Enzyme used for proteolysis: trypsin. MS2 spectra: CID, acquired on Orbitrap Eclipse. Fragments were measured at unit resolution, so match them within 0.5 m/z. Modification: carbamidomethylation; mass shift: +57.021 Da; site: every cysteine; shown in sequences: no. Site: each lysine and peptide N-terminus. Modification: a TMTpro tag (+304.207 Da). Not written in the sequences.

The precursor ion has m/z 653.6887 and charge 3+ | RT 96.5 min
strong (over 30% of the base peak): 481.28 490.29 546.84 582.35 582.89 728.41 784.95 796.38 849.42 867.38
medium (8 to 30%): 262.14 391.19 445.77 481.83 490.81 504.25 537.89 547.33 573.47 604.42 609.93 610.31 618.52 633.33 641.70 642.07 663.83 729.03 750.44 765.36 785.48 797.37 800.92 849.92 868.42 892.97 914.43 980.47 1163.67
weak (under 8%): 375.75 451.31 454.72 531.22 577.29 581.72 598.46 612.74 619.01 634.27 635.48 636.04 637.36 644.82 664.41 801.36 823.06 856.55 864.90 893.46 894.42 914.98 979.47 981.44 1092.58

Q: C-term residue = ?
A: R, that is, arginine.

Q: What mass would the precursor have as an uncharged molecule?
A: M = (m/z − 1.00728) × 3 = 1958.044 Da.

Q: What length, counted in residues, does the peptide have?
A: The peptide is 15 residues long.

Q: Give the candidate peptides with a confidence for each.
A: {"FQGIGTALAYELESR": "high"}

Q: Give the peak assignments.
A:
- b_9++, 582.35
- b_8++, 546.84
- y_6, 796.38
- b_12++, 784.95
- b_7-H2O++, 481.28
- y_7, 867.38
- b_13++, 849.42
- b_7++, 490.29
- b_11++, 728.41
- y_3, 391.19
- y_8, 980.47
- y_5, 633.33
- y_2, 262.14
- y_4, 504.25
- y_6 M+1, 797.37
- b_9-H2O++, 573.47
- b_8-H2O++, 537.89
- b_14++, 892.97
- b_10++, 663.83
- b_4, 750.44
- y_7 M+1, 868.42
- b_9, 1163.67
- y_8 M+1, 981.44
- y_5 M+1, 634.27
- b_7, 979.47
- b_3, 637.36
- y_10++, 577.29
- b_8, 1092.58